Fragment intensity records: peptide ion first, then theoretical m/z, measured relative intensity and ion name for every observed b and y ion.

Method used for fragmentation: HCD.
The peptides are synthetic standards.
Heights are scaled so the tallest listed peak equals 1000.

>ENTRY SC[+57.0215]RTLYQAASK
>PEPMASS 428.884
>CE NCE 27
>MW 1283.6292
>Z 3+
#1 ion at 147.113, 476 "y1"
#2 ion at 234.145, 215 "y2"
#3 ion at 252.642, 95 "y5^2"
#4 ion at 305.182, 310 "y3"
#5 ion at 309.655, 210 "b5^2"
#6 ion at 334.174, 257 "y6^2"
#7 ion at 376.219, 821 "y4"
#8 ion at 391.187, 182 "b6^2"
#9 ion at 455.216, 178 "b7^2"
#10 ion at 504.278, 650 "y5"
#11 ion at 505.219, 331 "b4"
#12 ion at 519.291, 394 "y9^2"
#13 ion at 599.306, 360 "y10^2"
#14 ion at 618.303, 1000 "b5"
#15 ion at 667.341, 563 "y6"
#16 ion at 781.366, 373 "b6"

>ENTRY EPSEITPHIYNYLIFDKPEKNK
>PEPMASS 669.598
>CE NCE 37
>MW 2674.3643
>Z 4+
#1 ion at 147.113, 233 "y1"
#2 ion at 227.103, 196 "b2"
#3 ion at 261.156, 352 "y2"
#4 ion at 308.177, 34 "y5^2"
#5 ion at 314.135, 982 "b3"
#6 ion at 372.224, 169 "y6^2"
#7 ion at 389.251, 208 "y3"
#8 ion at 503.272, 167 "y8^2"
#9 ion at 518.293, 58 "y4"
#10 ion at 559.814, 66 "y9^2"
#11 ion at 615.346, 1000 "y5"
#12 ion at 616.356, 336 "y10^2"
#13 ion at 673.695, 150 "y16^3"
#14 ion at 743.441, 518 "y6"
#15 ion at 754.909, 41 "y12^2"
#16 ion at 836.441, 45 "y13^2"
#17 ion at 858.468, 281 "y7"
#18 ion at 892.983, 58 "y14^2"
#19 ion at 961.512, 78 "y15^2"
#20 ion at 1005.536, 522 "y8"
#21 ion at 1010.039, 198 "y16^2"
#22 ion at 1118.620, 302 "y9"
#23 ion at 1231.704, 112 "y10"
#24 ion at 1394.768, 50 "y11"
#25 ion at 1508.811, 50 "y12"
#26 ion at 1671.874, 76 "y13"

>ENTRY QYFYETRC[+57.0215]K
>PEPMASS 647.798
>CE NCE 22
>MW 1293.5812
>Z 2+
#1 ion at 147.113, 76 "y1"
#2 ion at 292.129, 706 "b2"
#3 ion at 307.143, 163 "y2"
#4 ion at 428.703, 100 "y6^2"
#5 ion at 439.198, 387 "b3"
#6 ion at 463.245, 96 "y3"
#7 ion at 502.237, 469 "y7^2"
#8 ion at 564.292, 470 "y4"
#9 ion at 574.745, 286 "b8^2"
#10 ion at 583.769, 331 "y8^2"
#11 ion at 693.335, 466 "y5"
#12 ion at 731.304, 94 "b5"
#13 ion at 856.398, 671 "y6"
#14 ion at 988.452, 46 "b7"
#15 ion at 1003.467, 1000 "y7"
#16 ion at 1148.483, 57 "b8"
#17 ion at 1166.530, 138 "y8"

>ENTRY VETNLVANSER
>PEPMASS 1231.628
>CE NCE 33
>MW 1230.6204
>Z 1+
#1 ion at 175.119, 1000 "y1"
#2 ion at 229.118, 195 "b2"
#3 ion at 304.162, 116 "y2"
#4 ion at 330.166, 83 "b3"
#5 ion at 391.194, 183 "y3"
#6 ion at 444.209, 278 "b4"
#7 ion at 505.237, 153 "y4"
#8 ion at 557.293, 703 "b5"
#9 ion at 576.274, 242 "y5"
#10 ion at 656.361, 161 "b6"
#11 ion at 675.342, 130 "y6"
#12 ion at 727.398, 95 "b7"
#13 ion at 788.426, 136 "y7"
#14 ion at 902.469, 87 "y8"
#15 ion at 1003.517, 766 "y9"

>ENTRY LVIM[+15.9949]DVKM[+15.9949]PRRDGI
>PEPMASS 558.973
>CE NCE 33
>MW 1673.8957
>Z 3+
#1 ion at 132.102, 50 "y1"
#2 ion at 189.123, 124 "y2"
#3 ion at 213.160, 560 "b2"
#4 ion at 326.244, 42 "b3"
#5 ion at 430.724, 16 "y7^2"
#6 ion at 460.251, 18 "y4"
#7 ion at 494.771, 85 "y8^2"
#8 ion at 544.306, 301 "y9^2"
#9 ion at 601.819, 489 "y10^2"
#10 ion at 675.337, 1000 "y11^2"
#11 ion at 687.375, 26 "b6"
#12 ion at 713.405, 15 "y6"
#13 ion at 731.879, 929 "y12^2"
#14 ion at 781.413, 112 "y13^2"

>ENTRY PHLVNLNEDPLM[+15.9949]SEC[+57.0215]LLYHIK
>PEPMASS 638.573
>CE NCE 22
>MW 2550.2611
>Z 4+
#1 ion at 147.113, 19 "y1"
#2 ion at 235.119, 60 "b2"
#3 ion at 260.197, 14 "y2"
#4 ion at 281.161, 43 "b5^2"
#5 ion at 337.703, 49 "b6^2"
#6 ion at 348.203, 37 "b3"
#7 ion at 394.724, 129 "b7^2"
#8 ion at 397.256, 21 "y3"
#9 ion at 447.271, 80 "b4"
#10 ion at 459.246, 122 "b8^2"
#11 ion at 507.260, 389 "y12^3"
#12 ion at 516.759, 226 "b9^2"
#13 ion at 545.602, 41 "y13^3"
#14 ion at 560.319, 45 "y4"
#15 ion at 561.314, 301 "b5"
#16 ion at 565.285, 8 "b10^2"
#17 ion at 581.800, 15 "y9^2"
#18 ion at 588.616, 15 "y14^3"
#19 ion at 626.631, 63 "y15^3"
#20 ion at 655.318, 57 "y10^2"
#21 ion at 664.325, 34 "y16^3"
#22 ion at 673.403, 27 "y5"
#23 ion at 674.398, 167 "b6"
#24 ion at 695.345, 15 "b12^2"
#25 ion at 702.340, 12 "y17^3"
#26 ion at 711.860, 43 "y11^2"
#27 ion at 760.386, 1000 "y12^2"
#28 ion at 788.441, 81 "b7"
#29 ion at 817.899, 285 "y13^2"
#30 ion at 882.421, 278 "y14^2"
#31 ion at 917.484, 24 "b8"
#32 ion at 939.442, 141 "y15^2"
#33 ion at 939.940, 149 "b16^2"
#34 ion at 946.518, 16 "y7"
#35 ion at 1032.511, 49 "b9"
#36 ion at 1162.593, 15 "y9"

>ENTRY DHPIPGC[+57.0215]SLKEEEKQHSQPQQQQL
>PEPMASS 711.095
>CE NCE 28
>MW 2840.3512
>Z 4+
#1 ion at 132.102, 39 "y1"
#2 ion at 253.093, 1000 "b2"
#3 ion at 260.160, 110 "y2"
#4 ion at 350.146, 44 "b3"
#5 ion at 388.219, 24 "y3"
#6 ion at 463.230, 115 "b4"
#7 ion at 560.283, 15 "b5"
#8 ion at 644.336, 15 "y5"
#9 ion at 658.311, 24 "b17^3"
#10 ion at 700.997, 200 "b18^3"
#11 ion at 733.348, 33 "b19^3"
#12 ion at 741.389, 54 "y6"
#13 ion at 776.034, 240 "b20^3"
#14 ion at 793.717, 76 "y20^3"
#15 ion at 810.888, 31 "b14^2"
#16 ion at 818.720, 249 "b21^3"
#17 ion at 861.407, 193 "b22^3"
#18 ion at 863.762, 38 "y22^3"
#19 ion at 869.448, 21 "y7"
#20 ion at 943.447, 25 "b16^2"
#21 ion at 1050.992, 44 "b18^2"
#22 ion at 1093.538, 22 "y9"
#23 ion at 1190.072, 40 "y20^2"

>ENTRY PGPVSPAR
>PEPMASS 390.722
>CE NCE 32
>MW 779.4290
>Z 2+
#1 ion at 155.081, 266 "b2"
#2 ion at 175.119, 96 "y1"
#3 ion at 252.134, 34 "b3"
#4 ion at 313.685, 375 "y6^2"
#5 ion at 342.195, 36 "y7^2"
#6 ion at 343.209, 164 "y3"
#7 ion at 351.203, 26 "b4"
#8 ion at 430.241, 687 "y4"
#9 ion at 529.309, 310 "y5"
#10 ion at 626.362, 364 "y6"
#11 ion at 683.383, 1000 "y7"

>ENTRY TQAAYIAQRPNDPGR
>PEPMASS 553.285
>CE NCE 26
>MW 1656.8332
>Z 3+
#1 ion at 175.119, 52 "y1"
#2 ion at 230.114, 325 "b2"
#3 ion at 301.151, 118 "b3"
#4 ion at 329.193, 388 "y3"
#5 ion at 372.188, 52 "b4"
#6 ion at 470.241, 16 "y8^2"
#7 ion at 505.760, 139 "y9^2"
#8 ion at 535.251, 45 "b5"
#9 ion at 562.302, 126 "y10^2"
#10 ion at 643.834, 236 "y11^2"
#11 ion at 655.316, 34 "y6"
#12 ion at 679.352, 433 "y12^2"
#13 ion at 714.871, 1000 "y13^2"

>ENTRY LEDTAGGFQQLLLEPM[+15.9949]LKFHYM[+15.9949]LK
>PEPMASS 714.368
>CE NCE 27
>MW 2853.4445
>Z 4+
#1 ion at 147.113, 219 "y1"
#2 ion at 243.134, 692 "b2"
#3 ion at 260.197, 62 "y2"
#4 ion at 358.161, 218 "b3"
#5 ion at 447.235, 64 "y10^3"
#6 ion at 459.209, 153 "b4"
#7 ion at 530.246, 160 "b5"
#8 ion at 565.638, 64 "y13^3"
#9 ion at 570.296, 54 "y4"
#10 ion at 603.333, 59 "y14^3"
#11 ion at 621.822, 73 "y9^2"
#12 ion at 644.289, 163 "b7"
#13 ion at 670.349, 900 "y10^2"
#14 ion at 734.870, 361 "y11^2"
#15 ion at 775.743, 143 "y19^3"
#16 ion at 791.412, 1000 "y12^2"
#17 ion at 799.422, 190 "y20^3"
#18 ion at 847.954, 863 "y13^2"
#19 ion at 854.423, 124 "y6"
#20 ion at 865.759, 129 "b22^3"
#21 ion at 871.447, 260 "y22^3"
#22 ion at 904.496, 522 "y14^2"
#23 ion at 914.461, 214 "y23^3"
#24 ion at 968.525, 333 "y15^2"
#25 ion at 1032.555, 100 "y16^2"
#26 ion at 1047.474, 250 "b10"
#27 ion at 1163.110, 101 "y19^2"

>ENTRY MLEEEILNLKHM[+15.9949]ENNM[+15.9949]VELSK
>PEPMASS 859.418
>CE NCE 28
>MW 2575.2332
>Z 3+
#1 ion at 147.113, 120 "y1"
#2 ion at 234.145, 239 "y2"
#3 ion at 245.132, 939 "b2"
#4 ion at 347.229, 208 "y3"
#5 ion at 374.174, 362 "b3"
#6 ion at 476.271, 190 "y4"
#7 ion at 503.217, 191 "b4"
#8 ion at 575.340, 67 "y5"
#9 ion at 632.260, 250 "b5"
#10 ion at 682.303, 140 "y11^2"
#11 ion at 722.375, 36 "y6"
#12 ion at 745.344, 168 "b6"
#13 ion at 746.350, 197 "y12^2"
#14 ion at 749.376, 63 "b12^2"
#15 ion at 802.892, 134 "y13^2"
#16 ion at 836.418, 59 "y7"
#17 ion at 858.428, 44 "b7"
#18 ion at 859.914, 1000 "y14^2"
#19 ion at 916.456, 597 "y15^2"
#20 ion at 950.461, 100 "y8"
#21 ion at 972.471, 62 "b8"
#22 ion at 972.998, 372 "y16^2"
#23 ion at 1037.519, 340 "y17^2"
#24 ion at 1079.504, 96 "y9"
#25 ion at 1085.555, 46 "b9"
#26 ion at 1102.040, 391 "y18^2"
#27 ion at 1115.513, 33 "b18^2"
#28 ion at 1166.562, 703 "y19^2"
#29 ion at 1223.104, 148 "y20^2"
#30 ion at 1226.539, 57 "y10"
#31 ion at 1363.598, 176 "y11"
#32 ion at 1491.693, 50 "y12"

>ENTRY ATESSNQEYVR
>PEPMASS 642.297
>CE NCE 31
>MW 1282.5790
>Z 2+
#1 ion at 173.092, 325 "b2"
#2 ion at 175.119, 345 "y1"
#3 ion at 274.187, 168 "y2"
#4 ion at 302.135, 53 "b3"
#5 ion at 389.167, 55 "b4"
#6 ion at 404.701, 30 "y6^2"
#7 ion at 437.251, 242 "y3"
#8 ion at 566.293, 263 "y4"
#9 ion at 606.778, 35 "y10^2"
#10 ion at 694.352, 250 "y5"
#11 ion at 808.395, 332 "y6"
#12 ion at 847.343, 40 "b8"
#13 ion at 895.427, 531 "y7"
#14 ion at 982.459, 1000 "y8"
#15 ion at 1111.501, 517 "y9"

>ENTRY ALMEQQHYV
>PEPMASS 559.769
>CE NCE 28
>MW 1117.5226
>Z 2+
#1 ion at 118.086, 98 "y1"
#2 ion at 185.128, 655 "b2"
#3 ion at 316.169, 120 "b3"
#4 ion at 418.208, 184 "y3"
#5 ion at 467.708, 306 "y7^2"
#6 ion at 524.250, 189 "y8^2"
#7 ion at 674.326, 161 "y5"
#8 ion at 803.368, 517 "y6"
#9 ion at 934.409, 1000 "y7"

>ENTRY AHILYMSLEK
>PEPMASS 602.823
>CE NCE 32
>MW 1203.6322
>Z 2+
#1 ion at 147.113, 96 "y1"
#2 ion at 209.103, 1000 "b2"
#3 ion at 276.155, 68 "y2"
#4 ion at 322.187, 390 "b3"
#5 ion at 389.239, 56 "y3"
#6 ion at 435.271, 83 "b4"
#7 ion at 476.271, 122 "y4"
#8 ion at 567.305, 186 "y9^2"
#9 ion at 598.335, 58 "b5"
#10 ion at 607.312, 108 "y5"
#11 ion at 729.375, 40 "b6"
#12 ion at 770.375, 199 "y6"
#13 ion at 816.407, 40 "b7"
#14 ion at 883.459, 459 "y7"
#15 ion at 929.491, 14 "b8"
#16 ion at 996.543, 497 "y8"